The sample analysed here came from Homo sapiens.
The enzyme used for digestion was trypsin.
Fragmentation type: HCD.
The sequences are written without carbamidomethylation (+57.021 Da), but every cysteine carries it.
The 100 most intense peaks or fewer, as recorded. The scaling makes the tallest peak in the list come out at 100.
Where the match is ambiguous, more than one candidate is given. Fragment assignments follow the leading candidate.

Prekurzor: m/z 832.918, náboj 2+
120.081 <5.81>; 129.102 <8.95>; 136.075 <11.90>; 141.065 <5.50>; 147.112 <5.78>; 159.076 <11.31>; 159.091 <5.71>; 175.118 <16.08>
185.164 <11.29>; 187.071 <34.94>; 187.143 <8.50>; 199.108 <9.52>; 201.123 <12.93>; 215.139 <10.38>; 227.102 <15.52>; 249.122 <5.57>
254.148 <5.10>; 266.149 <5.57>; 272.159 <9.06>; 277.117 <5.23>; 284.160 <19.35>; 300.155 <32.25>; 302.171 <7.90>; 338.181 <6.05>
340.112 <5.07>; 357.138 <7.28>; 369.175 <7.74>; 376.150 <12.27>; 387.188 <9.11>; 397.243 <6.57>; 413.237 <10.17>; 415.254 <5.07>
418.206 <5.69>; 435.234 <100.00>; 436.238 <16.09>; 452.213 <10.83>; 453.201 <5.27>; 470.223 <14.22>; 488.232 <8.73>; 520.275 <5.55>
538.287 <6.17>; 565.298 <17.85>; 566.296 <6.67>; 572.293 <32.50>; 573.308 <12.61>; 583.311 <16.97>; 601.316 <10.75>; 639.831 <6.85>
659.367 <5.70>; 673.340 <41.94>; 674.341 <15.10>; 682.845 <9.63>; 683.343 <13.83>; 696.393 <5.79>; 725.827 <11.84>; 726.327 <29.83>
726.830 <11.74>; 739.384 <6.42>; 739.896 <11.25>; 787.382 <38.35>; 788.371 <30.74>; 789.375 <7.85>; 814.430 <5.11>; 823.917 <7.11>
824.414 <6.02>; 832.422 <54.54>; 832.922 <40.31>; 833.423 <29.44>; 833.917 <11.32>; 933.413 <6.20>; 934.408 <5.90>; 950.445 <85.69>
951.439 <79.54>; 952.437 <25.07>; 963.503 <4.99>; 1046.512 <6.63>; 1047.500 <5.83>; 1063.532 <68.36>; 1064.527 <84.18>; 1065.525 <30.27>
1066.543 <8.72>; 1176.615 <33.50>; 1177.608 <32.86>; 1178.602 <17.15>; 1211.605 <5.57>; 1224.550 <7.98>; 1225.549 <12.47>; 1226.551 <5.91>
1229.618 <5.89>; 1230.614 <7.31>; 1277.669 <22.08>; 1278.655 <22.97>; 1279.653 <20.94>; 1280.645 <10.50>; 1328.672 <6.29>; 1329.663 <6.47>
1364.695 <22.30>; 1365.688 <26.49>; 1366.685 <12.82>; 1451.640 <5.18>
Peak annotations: y1 = 175.118 | y2 = 338.181 | y3 = 435.234 | y4 = 572.293 | y5 = 673.340 | y6 = 787.382 | y7 = 950.445 | y8 = 1063.532 | y9 = 1176.615 | y10 = 1277.669 | y11 = 1364.695 | y11++ = 682.845 | y12++ = 739.384 | b2 = 187.071 | b3 = 300.155 | b4 = 387.188 | b5 = 488.232 | b6 = 601.316 | b11 = 1229.618 | y3-NH3 = 418.206 | y7-NH3 = 933.413 | y8-NH3 = 1046.512 | b4-H2O = 369.175 | b5-H2O = 470.223 | b6-H2O = 583.311 | b7-H2O = 696.393 | b11-H2O = 1211.605 | a2 = 159.076 | a3 = 272.159 | prec-NH3++ = 823.917 | prec++ = 832.422 | int(TL-CO) = 187.143 | int(LS) = 201.123 | int(TL) = 215.139 | int(LST-H2O) = 284.160 | int(LST) = 302.171 | int(LSTL) = 415.254 | Y immonium = 136.075 | y3 iso1 = 436.238 | y5 iso1 = 674.341 | y11++ iso1 = 683.343 | prec-NH3++ iso1 = 824.414 | prec++ iso1 = 832.922 | prec++ iso2 = 833.423 | prec++ iso3 = 833.917 | y8 iso1 = 1064.527 | y8 iso2 = 1065.525 | b11 iso1 = 1230.614 | y11 iso1 = 1365.688 | y11 iso2 = 1366.685
Assignment: GELSTLLYNTHPYR picked at isotope +1 0.90
Monoisotopic mass: 1662.8366 Da
Protein's organism: Homo sapiens
Neutral mass: 1663.821 Da (M+1 peak)